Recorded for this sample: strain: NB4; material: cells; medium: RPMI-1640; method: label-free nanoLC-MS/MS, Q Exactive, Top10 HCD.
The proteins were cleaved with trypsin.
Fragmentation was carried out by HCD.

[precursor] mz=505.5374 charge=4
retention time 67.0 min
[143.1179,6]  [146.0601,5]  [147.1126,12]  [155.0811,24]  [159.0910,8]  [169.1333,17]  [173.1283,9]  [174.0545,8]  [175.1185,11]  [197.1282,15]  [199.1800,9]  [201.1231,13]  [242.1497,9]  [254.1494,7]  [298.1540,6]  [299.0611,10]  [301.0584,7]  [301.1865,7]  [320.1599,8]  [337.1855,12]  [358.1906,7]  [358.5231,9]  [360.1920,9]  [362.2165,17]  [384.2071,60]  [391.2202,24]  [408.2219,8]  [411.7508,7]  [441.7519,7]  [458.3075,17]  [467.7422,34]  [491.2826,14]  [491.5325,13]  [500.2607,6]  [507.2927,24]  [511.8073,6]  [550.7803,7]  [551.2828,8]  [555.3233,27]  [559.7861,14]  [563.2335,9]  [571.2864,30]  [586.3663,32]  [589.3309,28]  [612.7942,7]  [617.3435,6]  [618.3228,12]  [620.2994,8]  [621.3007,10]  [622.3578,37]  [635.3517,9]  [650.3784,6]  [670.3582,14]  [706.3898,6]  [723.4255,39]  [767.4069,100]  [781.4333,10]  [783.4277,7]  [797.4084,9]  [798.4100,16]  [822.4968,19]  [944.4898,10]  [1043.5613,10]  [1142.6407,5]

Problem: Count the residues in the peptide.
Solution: Number of residues: 18.

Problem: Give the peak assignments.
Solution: 175.12 is y1+ | 458.31 is y4+ | 586.37 is y5+ | 723.43 is y6+ | 362.22 is y6++ | 822.50 is y7+ | 411.75 is y7++ | 511.81 is y9++ | 555.32 is y10++ | 589.33 is y15+++ | 622.36 is y16+++ | 491.28 is y17++++ | 155.08 is b2+ | 254.15 is b3+ | 797.41 is b7+ | 491.53 is y17++++ M+1

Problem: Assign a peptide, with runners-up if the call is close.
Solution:
#1 GPVLRNC[+57.0215]ISTVVHQGLIR (prob. 99%)